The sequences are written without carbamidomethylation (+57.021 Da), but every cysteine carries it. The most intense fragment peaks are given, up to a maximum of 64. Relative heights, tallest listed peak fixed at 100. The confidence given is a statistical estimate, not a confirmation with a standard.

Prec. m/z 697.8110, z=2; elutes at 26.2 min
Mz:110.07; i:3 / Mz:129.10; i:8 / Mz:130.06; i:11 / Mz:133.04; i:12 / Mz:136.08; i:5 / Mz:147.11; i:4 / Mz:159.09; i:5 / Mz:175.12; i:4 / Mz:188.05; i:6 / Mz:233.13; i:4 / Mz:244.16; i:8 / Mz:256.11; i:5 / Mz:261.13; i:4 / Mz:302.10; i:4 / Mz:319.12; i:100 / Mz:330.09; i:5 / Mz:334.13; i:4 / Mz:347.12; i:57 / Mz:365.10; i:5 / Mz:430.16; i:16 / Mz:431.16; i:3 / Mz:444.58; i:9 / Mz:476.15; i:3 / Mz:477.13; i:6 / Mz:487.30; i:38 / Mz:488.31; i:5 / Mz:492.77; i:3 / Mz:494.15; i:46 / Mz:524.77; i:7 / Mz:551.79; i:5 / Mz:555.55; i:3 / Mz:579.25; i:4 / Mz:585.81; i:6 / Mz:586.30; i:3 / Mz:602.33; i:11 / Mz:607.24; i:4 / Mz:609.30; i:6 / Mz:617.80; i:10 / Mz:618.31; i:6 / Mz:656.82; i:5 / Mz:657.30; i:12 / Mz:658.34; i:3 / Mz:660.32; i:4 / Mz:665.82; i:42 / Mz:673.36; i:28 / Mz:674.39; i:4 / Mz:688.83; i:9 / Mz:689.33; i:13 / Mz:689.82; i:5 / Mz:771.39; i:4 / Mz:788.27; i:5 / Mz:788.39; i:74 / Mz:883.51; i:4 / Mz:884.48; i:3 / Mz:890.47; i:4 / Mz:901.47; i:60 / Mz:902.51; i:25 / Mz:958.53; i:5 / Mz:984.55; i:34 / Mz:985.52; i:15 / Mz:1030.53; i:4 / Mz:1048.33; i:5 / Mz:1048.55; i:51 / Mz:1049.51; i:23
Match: CWM[Oxidation]IDADSRPK
Posterior probability: 99%
Mods: oxidation on M3
Chemical formula: C58H91N17O19S2
Monoisotopic mass: 1393.6119 Da
Measured neutral mass: 1393.607 Da
Residues the ladder does not order: S8-R9
Ions assigned:
- y_1-H2O, 129.10
- a_1, 133.04
- y_1, 147.11
- immonium W, 159.09
- y_2, 244.16
- DAD internal, 302.10
- a_2, 319.12
- b_2, 347.12
- b_3-CH4SO, 430.16
- y_4, 487.30
- b_3, 494.15
- y_5, 602.33
- y_10^2+, 617.80
- precursor-CH4SO^2+, 665.82
- y_6, 673.36
- y_7, 788.39
- y_8, 901.47

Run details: Sample from Homo sapiens. Digestion enzyme: trypsin. Precursor fragmentation: HCD.